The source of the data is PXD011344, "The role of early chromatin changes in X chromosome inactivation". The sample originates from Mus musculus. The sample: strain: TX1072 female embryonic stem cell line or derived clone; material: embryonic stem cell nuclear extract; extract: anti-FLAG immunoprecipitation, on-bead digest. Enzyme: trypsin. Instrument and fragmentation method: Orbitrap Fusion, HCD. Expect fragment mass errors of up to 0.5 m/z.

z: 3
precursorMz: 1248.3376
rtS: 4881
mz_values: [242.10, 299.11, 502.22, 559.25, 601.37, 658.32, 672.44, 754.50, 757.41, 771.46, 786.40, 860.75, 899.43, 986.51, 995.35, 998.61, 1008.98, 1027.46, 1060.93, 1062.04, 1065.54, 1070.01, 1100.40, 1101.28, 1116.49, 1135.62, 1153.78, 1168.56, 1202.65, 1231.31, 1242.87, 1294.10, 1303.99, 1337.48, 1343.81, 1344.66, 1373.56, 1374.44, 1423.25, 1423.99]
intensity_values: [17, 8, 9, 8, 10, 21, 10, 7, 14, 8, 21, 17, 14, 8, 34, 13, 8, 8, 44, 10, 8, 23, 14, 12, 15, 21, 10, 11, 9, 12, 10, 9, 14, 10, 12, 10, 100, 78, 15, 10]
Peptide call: VAAVGPYIQVPSTGGFPLPGDPVKPQSLTIASSAAHGR - about even, 60%; or anything else - about even, 40%
Precursor neutral mass: 3741.991 Da
Ions assigned:
y17++: 860.75
y20++: 995.35
y22++: 1100.40
y28++: 1373.56
y29++: 1423.25
b3: 242.10
b7: 658.32
b8: 771.46
b9: 899.43
b10: 998.61
b22++: 1060.93
y11-H2O: 1065.54
b8-NH3: 754.50